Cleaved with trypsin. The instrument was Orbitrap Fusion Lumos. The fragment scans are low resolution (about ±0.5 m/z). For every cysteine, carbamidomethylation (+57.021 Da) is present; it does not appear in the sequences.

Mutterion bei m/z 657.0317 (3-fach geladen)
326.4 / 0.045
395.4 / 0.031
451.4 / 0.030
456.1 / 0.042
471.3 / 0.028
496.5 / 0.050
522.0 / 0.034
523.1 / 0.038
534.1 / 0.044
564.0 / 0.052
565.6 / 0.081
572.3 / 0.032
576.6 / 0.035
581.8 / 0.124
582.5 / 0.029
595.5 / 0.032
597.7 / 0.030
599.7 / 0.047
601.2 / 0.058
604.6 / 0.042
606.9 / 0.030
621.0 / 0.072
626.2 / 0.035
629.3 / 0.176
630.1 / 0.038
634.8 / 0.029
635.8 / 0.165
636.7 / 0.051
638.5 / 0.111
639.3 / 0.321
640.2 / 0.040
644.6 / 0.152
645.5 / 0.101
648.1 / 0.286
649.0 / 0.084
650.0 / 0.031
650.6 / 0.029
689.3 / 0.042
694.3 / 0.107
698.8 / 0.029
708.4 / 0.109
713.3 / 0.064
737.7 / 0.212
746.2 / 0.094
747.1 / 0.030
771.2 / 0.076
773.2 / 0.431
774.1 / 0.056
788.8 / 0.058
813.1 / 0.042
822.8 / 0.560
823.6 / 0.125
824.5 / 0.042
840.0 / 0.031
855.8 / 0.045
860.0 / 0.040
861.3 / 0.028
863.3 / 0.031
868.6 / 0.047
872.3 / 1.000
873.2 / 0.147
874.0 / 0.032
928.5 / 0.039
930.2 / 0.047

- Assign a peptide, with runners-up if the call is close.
  LLVVASEGATVHLVEEFR
Assignment confidence: 99%

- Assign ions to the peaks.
  - 326.4: b3+
- 565.6: y9++
- 581.8: y16+++
- 629.3: y11++
- 694.3: y12++ or b7-H2O+
- 737.7: y13++
- 773.2: y14++
- 822.8: y15++
- 872.3: y16++

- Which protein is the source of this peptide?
  Uncharacterized protein (SELMODRAFT_64073, D8R0R6), residues 222 to 239; it is shared, with other genes numbering 1.